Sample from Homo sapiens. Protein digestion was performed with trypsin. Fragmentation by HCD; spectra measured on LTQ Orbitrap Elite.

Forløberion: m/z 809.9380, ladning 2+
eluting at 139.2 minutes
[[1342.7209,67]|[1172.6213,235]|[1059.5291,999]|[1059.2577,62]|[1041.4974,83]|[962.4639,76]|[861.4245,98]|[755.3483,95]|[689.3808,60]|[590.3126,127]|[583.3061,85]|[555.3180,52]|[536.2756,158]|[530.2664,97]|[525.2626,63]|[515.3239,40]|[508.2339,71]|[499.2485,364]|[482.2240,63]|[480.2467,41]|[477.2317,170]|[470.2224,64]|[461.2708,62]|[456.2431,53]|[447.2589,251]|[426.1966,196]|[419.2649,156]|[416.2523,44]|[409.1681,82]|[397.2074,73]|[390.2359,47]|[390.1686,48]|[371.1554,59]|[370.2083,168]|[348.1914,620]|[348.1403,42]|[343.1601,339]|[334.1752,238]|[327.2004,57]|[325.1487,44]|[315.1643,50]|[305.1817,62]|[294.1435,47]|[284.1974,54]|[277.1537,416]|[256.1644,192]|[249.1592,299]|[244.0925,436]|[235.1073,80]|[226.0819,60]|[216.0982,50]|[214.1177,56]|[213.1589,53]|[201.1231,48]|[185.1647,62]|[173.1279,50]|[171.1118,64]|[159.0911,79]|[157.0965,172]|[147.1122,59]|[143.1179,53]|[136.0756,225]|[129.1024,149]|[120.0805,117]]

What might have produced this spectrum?
1. IYAVLPTGDVIGDSAK (secure, 99%)

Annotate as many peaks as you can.
147.1122  y1
305.1817  y3
477.2317  y5
590.3126  y6
689.3808  y7
861.4245  y9
962.4639  y10
1059.5291  y11
530.2664  y11²⁺
1172.6213  y12
1342.7209  y14
277.1537  b2
348.1914  b3
447.2589  b4
129.1024  y1-H2O
201.1231  y2-NH3
249.1592  a2
419.2649  a4
143.1179  int. AV-CO
171.1118  int. AV
185.1647  int. VL-CO
213.1589  int. VL
235.1073  int. YA
284.1974  int. AVL
334.1752  int. YAV
371.1554  int. PTGD
470.2224  int. PTGDV
583.3061  int. PTGDVI
136.0756  immonium Y

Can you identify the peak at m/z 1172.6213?
m/z 1172.6213 is y12: the last 12 residues (LPTGDVIGDSAK), charge 1+.